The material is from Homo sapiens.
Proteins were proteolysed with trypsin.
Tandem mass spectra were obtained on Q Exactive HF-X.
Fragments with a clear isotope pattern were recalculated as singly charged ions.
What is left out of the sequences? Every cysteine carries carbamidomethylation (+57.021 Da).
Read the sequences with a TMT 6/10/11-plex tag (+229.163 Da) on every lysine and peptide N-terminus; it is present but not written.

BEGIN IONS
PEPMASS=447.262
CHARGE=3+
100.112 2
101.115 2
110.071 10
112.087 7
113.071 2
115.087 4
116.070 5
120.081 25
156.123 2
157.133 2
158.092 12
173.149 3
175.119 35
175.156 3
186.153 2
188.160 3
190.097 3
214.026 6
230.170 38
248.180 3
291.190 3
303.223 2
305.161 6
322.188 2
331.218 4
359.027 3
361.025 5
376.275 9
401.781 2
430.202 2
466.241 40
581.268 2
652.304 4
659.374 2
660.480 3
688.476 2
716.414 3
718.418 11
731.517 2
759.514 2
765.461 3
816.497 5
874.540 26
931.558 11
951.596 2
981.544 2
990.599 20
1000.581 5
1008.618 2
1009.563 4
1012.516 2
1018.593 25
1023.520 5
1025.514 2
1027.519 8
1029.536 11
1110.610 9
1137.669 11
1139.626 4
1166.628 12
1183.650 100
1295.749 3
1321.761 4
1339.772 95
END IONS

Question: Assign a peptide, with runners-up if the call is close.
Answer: TKADGSFR
Match probability: 0.99

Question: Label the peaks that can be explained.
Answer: y1 (175.12); y2 (322.19); y4 (466.24); y5 (581.27); y6 (652.30); y7 (1009.56); b1 (331.22); b2 (688.48); b3 (759.51); b4 (874.54); b5 (931.56); b6 (1018.59); y1-NH3 (158.09); y2-NH3 (305.16); b6-H2O (1000.58); a1 (303.22); a2 (660.48); a3 (731.52); a6 (990.60); p (1339.77); R-NH3 immonium (112.09); F immonium (120.08); intact tag (230.17)